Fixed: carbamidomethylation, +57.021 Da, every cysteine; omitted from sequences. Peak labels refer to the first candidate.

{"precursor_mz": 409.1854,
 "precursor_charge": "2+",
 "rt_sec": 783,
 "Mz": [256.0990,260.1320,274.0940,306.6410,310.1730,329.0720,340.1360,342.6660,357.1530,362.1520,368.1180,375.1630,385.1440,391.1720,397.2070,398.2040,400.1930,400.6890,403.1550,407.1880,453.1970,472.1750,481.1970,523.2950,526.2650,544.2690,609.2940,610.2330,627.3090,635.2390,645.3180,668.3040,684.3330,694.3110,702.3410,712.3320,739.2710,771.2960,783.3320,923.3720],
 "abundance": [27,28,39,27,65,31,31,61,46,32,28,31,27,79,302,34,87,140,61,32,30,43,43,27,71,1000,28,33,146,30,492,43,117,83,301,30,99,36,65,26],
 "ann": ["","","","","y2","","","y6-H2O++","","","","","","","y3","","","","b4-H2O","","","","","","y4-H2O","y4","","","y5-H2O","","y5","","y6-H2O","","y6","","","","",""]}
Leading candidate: DGTFSYK
Conf.: 99%
PTMs: none
Error: -11.2 ppm
Matched intensity: 66%
Cleavages seen: 5 of 6
Order not shown by the fragments: Y6-K7

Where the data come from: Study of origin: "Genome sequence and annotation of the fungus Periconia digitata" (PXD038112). Origin (species): Periconia digitata. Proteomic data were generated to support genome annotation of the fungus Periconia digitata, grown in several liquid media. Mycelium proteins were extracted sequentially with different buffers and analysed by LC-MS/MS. Recorded for this sample: strain: Y3 (CNCM I-4278); material: mycelium. The peptides come from proteins digested with trypsin. Tandem mass spectra were obtained on timsTOF Pro.